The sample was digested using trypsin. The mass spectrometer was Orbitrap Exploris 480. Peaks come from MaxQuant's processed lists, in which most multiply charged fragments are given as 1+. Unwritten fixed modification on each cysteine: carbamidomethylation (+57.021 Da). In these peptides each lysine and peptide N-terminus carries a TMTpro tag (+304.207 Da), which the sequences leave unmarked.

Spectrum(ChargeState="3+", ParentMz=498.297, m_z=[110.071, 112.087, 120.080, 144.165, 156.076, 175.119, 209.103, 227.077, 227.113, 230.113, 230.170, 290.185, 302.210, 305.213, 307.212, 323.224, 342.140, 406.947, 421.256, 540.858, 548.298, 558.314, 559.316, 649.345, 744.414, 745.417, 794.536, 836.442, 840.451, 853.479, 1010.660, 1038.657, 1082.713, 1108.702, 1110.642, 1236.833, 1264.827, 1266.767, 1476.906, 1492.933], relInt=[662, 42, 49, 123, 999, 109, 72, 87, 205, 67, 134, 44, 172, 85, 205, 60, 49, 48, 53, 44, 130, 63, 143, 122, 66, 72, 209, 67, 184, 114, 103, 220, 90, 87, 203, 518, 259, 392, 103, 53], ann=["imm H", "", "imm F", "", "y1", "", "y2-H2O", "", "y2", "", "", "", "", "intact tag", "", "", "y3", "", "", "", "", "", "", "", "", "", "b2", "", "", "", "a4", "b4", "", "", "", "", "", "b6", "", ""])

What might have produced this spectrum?
KGPFIDAH [0.99]